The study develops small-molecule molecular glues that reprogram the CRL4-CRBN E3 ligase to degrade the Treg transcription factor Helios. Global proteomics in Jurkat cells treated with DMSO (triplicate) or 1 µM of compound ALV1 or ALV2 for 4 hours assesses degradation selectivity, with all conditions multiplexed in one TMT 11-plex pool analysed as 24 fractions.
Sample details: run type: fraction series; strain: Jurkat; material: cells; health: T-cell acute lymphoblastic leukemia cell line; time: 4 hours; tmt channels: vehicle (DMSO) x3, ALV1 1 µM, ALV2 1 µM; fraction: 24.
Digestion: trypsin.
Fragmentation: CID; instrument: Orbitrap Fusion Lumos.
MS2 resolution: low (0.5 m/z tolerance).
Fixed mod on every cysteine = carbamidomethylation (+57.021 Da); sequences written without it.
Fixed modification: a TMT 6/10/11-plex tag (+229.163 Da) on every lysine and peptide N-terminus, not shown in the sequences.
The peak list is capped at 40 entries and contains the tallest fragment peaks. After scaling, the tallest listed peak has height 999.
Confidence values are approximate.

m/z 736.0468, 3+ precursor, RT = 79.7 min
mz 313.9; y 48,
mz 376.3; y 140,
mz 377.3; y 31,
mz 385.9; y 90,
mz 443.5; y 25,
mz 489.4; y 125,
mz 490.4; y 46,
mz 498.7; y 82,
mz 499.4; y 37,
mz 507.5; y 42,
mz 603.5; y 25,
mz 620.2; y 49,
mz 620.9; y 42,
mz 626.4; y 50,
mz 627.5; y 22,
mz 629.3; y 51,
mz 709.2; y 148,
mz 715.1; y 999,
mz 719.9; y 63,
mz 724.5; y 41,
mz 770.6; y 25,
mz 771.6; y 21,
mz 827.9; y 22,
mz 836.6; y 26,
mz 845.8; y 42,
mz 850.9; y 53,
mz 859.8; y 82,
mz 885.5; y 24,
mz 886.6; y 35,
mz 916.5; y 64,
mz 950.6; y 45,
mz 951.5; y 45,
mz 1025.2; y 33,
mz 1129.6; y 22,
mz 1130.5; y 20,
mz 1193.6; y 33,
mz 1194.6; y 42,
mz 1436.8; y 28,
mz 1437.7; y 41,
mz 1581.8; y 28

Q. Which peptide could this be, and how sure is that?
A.
1. IM[Oxidation]IMTDQDQDGSHIK	fairly confident
2. IMIM[Oxidation]TDQDQDGSHIK	doubtful

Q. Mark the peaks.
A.
* 376.3 = y(1)
* 489.4 = y(2)
* 626.4 = y(3)
* 313.9 = y(3)(2+)
* 770.6 = y(5)
* 385.9 = y(5)(2+)
* 885.5 = y(6)
* 443.5 = y(6)(2+)
* 507.5 = y(7)(2+)
* 603.5 = b(3)
* 950.6 = b(6)
* 1193.6 = b(8)
* 1436.8 = b(10)
* 859.8 = b(13)(2+)
* 498.7 = y(7)-H2O(2+) or y(7)-NH3(2+)
* 377.3 = y(1) iso1
* 627.5 = y(3) iso1

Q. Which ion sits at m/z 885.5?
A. At m/z 885.5 the ion is y(6), which denotes the last 6 residues (DGSHIK), charge 1+.

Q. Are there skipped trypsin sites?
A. None.

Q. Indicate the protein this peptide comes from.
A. DNA topoisomerase 2-alpha (TOP2A, P11388), residues 536 to 550; number of other genes with the same peptide: 1.

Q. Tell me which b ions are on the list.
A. b3, b6, b8, b10 and b13.